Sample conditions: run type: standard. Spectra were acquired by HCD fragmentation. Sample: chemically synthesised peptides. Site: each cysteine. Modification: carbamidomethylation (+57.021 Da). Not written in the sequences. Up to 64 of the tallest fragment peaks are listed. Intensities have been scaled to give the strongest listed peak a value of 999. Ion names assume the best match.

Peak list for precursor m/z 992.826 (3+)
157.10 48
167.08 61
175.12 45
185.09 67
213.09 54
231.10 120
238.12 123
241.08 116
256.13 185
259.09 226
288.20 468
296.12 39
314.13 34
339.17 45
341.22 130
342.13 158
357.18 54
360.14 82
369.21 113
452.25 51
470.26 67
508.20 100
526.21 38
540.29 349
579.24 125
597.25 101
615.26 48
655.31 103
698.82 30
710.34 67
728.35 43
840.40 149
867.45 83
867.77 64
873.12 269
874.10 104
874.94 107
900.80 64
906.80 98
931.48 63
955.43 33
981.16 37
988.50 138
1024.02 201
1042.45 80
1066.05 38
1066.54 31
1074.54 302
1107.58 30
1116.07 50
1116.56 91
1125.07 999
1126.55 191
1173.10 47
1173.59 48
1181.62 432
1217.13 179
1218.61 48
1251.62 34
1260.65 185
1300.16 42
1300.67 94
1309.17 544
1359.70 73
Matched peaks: y1 = 175.12 | y2 = 288.20 | y4 = 540.29 | y5 = 655.31 | y7 = 840.40 | y8 = 955.43 | y9 = 1042.45 | y13^2 = 698.82 | y16^2 = 874.94 | y17^2 = 931.48 | y18^2 = 988.50 | y19^2 = 1024.02 | y20^2 = 1074.54 | y21^2 = 1125.07 | y22^2 = 1181.62 | y23^2 = 1217.13 | y24^2 = 1260.65 | y25^2 = 1309.17 | y25^3 = 873.12 | y26^2 = 1359.70 | y26^3 = 906.80 | b2 = 259.09 | b3 = 360.14 | b6 = 615.26 | b7 = 728.35 | y21-18^2 = 1116.07 | y21-17^2 = 1116.56 | y22-17^2 = 1173.10 | y25-18^2 = 1300.16 | y25-17^2 = 1300.67 | b2-18 = 241.08 | b3-18 = 342.13 | b5-18 = 526.21 | b6-18 = 597.25 | b7-18 = 710.34 | a2 = 231.10 | internal-PS-28 = 157.10 | internal-PS-18 = 167.08 | internal-PS = 185.09 | internal-PSA-18 = 238.12 | internal-PSA = 256.13 | internal-TPSA = 357.18 | internal-PSAI = 369.21 | internal-PSAIT = 470.26
Sequence: EETPSAITTANIRPVSPGISDANDHDLR
Confidence in the match: secure
Chemical formula: C124H202N38O47; Monoisotopic mass: 2975.4585 Da; Intensity explained: 84%; Precursor neutral mass: 2975.456 Da